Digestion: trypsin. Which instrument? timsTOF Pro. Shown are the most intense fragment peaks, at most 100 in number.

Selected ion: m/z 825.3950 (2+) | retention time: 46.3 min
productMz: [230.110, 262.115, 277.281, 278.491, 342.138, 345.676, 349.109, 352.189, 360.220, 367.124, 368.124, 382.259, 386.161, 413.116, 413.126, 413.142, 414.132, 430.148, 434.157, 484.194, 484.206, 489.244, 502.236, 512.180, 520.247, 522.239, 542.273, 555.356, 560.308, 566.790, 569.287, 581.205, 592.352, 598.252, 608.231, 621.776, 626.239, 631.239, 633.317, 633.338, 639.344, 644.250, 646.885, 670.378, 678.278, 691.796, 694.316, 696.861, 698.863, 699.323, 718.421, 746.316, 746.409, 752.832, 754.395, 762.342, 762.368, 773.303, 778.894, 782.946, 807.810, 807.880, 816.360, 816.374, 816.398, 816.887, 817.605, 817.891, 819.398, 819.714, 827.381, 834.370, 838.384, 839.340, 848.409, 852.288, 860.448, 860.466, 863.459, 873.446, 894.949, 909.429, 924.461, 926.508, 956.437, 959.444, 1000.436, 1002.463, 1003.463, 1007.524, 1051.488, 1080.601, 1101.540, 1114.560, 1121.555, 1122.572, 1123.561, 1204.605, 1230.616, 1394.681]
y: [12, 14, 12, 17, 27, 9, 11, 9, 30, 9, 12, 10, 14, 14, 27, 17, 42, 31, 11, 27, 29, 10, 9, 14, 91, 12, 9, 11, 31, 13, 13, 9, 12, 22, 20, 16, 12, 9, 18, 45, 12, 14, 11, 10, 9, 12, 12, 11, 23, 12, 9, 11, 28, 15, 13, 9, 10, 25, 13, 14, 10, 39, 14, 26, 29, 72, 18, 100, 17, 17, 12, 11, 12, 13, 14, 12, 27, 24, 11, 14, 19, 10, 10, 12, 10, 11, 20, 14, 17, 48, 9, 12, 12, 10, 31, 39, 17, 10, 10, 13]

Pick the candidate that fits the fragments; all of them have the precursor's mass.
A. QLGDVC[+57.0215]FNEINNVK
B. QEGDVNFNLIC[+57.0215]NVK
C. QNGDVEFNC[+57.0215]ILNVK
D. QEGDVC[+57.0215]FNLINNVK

B, QEGDVNFNLIC[+57.0215]NVK. Ion types: b and y; matched: 1 for A, 8 for B, 4 for C and 3 for D.

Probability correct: 0.99
Labelled peaks: a2 at 230.110 | y3 at 360.220 | int. GDVN at 386.161 | b4-NH3 at 413.126 | b4 at 430.148 | int. NFNL at 489.244 | y4-H2O at 502.236 | y4 at 520.247 | b6-NH3 at 626.239 | y5 at 633.338 | y12²⁺ at 696.861 | y6 at 746.409 | b7-NH3 at 773.303 | prec-H2O²⁺ at 816.398 | prec-NH3²⁺ at 816.887 | y7 at 860.466 | b9-NH3 at 1000.436 | y8 at 1007.524 | y9 at 1121.555